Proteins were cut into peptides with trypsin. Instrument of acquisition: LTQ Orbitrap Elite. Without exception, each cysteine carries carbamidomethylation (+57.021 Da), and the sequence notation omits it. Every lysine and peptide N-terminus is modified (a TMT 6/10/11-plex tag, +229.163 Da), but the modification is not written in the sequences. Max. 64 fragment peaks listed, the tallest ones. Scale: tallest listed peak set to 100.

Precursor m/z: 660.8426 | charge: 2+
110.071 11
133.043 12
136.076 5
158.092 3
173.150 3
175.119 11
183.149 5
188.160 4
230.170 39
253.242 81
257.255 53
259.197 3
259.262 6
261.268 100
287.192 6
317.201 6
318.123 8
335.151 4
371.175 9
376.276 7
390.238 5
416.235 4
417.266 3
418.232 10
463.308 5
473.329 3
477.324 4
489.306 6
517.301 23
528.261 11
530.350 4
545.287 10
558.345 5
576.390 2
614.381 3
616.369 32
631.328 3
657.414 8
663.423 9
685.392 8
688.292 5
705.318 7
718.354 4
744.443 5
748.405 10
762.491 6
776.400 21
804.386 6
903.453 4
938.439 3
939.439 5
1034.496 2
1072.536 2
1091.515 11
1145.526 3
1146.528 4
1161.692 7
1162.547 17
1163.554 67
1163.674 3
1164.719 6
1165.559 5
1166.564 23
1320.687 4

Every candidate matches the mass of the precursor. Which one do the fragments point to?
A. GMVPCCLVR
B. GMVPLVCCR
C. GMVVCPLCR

C: GMVVCPLCR. Matching the b and y ions to the spectrum gives 7 for A, 8 for B and 12 for C.

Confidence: 99%
Assignments: C(cam) immonium 133.043, y1-NH3 158.092, y1 175.119, whole tag 230.170, a1 259.197, b1 287.192, y2-NH3 318.123, y2 335.151, int CPL 371.175, a2 390.238, b2 418.232, a3 489.306, b3 517.301, y4-NH3 528.261, y4 545.287, b4 616.369, y5-NH3 688.292, y5 705.318, a5 748.405, b5 776.400, y6 804.386, y7 903.453, y8 1034.496, p 1320.687